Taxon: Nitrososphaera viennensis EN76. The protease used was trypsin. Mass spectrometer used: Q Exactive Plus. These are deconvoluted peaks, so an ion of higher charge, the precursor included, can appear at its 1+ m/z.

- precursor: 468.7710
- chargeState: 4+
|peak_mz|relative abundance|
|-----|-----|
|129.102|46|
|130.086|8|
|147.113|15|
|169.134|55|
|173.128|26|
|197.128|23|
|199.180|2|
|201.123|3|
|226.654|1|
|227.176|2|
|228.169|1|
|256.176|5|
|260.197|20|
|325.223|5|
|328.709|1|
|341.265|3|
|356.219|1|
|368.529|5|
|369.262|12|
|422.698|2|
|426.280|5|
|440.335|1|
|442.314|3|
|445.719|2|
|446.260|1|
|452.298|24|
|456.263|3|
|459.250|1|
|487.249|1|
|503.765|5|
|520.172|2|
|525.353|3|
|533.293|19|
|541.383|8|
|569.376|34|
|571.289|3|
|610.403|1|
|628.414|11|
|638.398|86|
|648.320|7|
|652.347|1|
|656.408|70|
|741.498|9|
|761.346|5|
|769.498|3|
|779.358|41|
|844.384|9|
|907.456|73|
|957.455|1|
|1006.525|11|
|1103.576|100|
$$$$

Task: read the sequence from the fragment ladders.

Precursor m/z 468.7710 at 4+ works out to 1871.055 Da neutral mass.

Here is the y series, read from the C-terminus and starting from water plus a proton (19.018):
y1 147.113: +128.095 = K
y2 260.197: +113.084 = L/I
y? 446.260: +186.063 = possibly W, or A + D, or E + G (order not shown)
y? 533.293: +87.033 = S
y? 648.320: +115.027 = D
y? 779.358: +131.038 = M
y? 907.456: +128.098 = K
y? 1006.525: +99.069 = V
y? 1103.576: +97.051 = P
What is left from the last y ion to MH+: 768.49 = a gap that this step does not resolve

b fragments, read from the N-terminus, starting with one proton (1.007):
b2 256.176: +255.169 = possibly R + V (order not shown)
b3 369.262: +113.086 = L/I
b5 569.376: +200.114 = possibly L/I + S, or T + V (order not shown)
b6 656.408: +87.032 = S
b7 769.498: +113.090 = L/I

That gives {255.169}L{200.114}SLPVKMDS{186.063}LK; these steps do not settle the rest. Leu and Ile weigh the same, so both are written L.

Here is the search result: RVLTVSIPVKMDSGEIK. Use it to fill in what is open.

RV weighs 255.170, for the gap of 255.169.
TV weighs 200.116, for the gap of 200.114.
GE weighs 186.064, for the gap of 186.063.
Peptide mass: 1871.055 Da (calculated).

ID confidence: 0.99
Labelled peaks:
  147.113 y1+
  260.197 y2+
  446.260 y4+
  533.293 y5+
  648.320 y6+
  779.358 y7+
  907.456 y8+
  1006.525 y9+
  503.765 y9++
  1103.576 y10+
  368.529 y10+++
  652.347 y12++
  256.176 b2+
  369.262 b3+
  569.376 b5+
  656.408 b6+
  328.709 b6++
  769.498 b7+
  129.102 y1-H2O+
  130.086 y1-NH3+
  761.346 y7-H2O+
  445.719 y8-NH3++
  452.298 b4-H2O+
  226.654 b4-H2O++
  638.398 b6-H2O+
  341.265 a3+
  541.383 a5+
  628.414 a6+
  741.498 a7+
  169.134 internal-PV-CO
  173.128 internal-TV-CO
  197.128 internal-PV
  201.123 internal-TV
  228.169 internal-VK
  325.223 internal-PVK
  456.263 internal-PVKM
  571.289 internal-PVKMD